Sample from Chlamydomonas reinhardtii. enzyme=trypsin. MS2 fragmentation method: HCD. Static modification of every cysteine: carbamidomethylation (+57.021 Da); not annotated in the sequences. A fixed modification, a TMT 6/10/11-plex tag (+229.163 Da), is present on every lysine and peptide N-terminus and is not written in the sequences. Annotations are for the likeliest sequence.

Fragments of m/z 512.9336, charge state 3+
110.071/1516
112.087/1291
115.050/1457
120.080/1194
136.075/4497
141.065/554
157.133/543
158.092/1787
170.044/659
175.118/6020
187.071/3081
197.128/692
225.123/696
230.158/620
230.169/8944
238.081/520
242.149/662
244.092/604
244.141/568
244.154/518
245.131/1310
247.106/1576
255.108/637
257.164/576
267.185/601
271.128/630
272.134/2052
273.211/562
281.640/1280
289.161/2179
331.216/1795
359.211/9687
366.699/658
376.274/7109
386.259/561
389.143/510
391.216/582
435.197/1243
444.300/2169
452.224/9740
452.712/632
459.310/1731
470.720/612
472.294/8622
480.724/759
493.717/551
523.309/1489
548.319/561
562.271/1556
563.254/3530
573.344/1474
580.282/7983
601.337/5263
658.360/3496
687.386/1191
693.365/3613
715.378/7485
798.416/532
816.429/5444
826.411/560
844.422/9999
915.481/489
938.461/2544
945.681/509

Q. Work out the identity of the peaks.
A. 112.087 Imm-R-NH3 | 115.050 int GG | 136.075 Imm-Y | 158.092 y1-NH3+ | 175.118 y1+ | 187.071 int EG | 230.169 cleaved tag | 242.149 int LQ | 244.092 int EGG | 272.134 y2-NH3+ | 289.161 y2+ | 331.216 a1+ | 359.211 b1+ | 435.197 y3-NH3+ | 444.300 a2+ | 452.224 y3+ | 472.294 b2+ | 562.271 y4-H2O+ | 563.254 y4-NH3+ | 573.344 a3+ | 580.282 y4+ | 601.337 b3+ | 658.360 b4+ | 687.386 a5+ | 693.365 y5+ | 715.378 b5+ | 816.429 a6+ | 826.411 b6-H2O+ | 844.422 b6+

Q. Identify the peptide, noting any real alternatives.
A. EIEGGELQYNR
Reliability: 99%